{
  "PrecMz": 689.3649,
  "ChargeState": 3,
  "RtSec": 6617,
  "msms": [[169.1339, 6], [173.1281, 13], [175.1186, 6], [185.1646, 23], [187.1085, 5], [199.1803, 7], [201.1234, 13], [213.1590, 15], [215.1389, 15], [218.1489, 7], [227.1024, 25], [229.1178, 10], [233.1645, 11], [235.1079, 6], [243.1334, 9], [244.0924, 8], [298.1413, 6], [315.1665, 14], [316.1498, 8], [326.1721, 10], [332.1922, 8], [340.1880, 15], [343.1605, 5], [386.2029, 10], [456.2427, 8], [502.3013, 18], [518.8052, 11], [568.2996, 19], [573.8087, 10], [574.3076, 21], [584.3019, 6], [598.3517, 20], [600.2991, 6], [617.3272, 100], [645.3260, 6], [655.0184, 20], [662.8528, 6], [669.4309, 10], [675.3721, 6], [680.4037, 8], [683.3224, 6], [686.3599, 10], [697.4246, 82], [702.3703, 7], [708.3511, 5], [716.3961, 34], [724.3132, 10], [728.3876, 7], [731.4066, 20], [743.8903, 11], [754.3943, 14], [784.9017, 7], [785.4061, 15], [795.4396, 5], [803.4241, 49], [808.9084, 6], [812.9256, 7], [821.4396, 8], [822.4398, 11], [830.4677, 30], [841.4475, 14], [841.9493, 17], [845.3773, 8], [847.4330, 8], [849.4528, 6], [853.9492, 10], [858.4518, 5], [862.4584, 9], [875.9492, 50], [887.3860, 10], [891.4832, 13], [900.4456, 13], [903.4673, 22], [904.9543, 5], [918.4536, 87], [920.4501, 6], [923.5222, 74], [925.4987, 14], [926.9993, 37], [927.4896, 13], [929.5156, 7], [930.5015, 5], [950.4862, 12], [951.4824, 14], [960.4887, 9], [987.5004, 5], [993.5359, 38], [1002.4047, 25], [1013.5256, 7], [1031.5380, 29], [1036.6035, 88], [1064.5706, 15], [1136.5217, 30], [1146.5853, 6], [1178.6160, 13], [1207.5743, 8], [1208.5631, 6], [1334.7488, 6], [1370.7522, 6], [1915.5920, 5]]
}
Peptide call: AGDVVEGTVDSIKPYGAFIK
Probability correct: 90%
Modifications: none; Calculated monoisotopic mass: 2065.0732 Da; Error: -0.1 ppm; Intensity explained: 16%; Protein: S1 RNA-binding domain-containing protein (WMQ36_20895, A0ABV1DCE8); Protein positions: 154-173; Organism: Enterocloster hominis
Matched peaks: {"244.0924": "b3", "343.1605": "b4", "518.8052": "y9 2+", "795.4396": "y7", "812.9256": "y15 2+", "853.9492": "y16-NH3 2+", "862.4584": "y16 2+", "903.4673": "y17-NH3 2+", "923.5222": "y8", "951.4824": "b19-H2O 2+", "960.4887": "b19 2+", "1036.6035": "y9"}

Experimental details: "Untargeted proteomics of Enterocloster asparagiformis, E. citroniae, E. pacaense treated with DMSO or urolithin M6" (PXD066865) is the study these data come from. Conditions of this sample: material: cell lysate; treatment: vehicle (DMSO); time: 4 h. The protease here was trypsin. Tandem mass spectra were obtained on Orbitrap Fusion.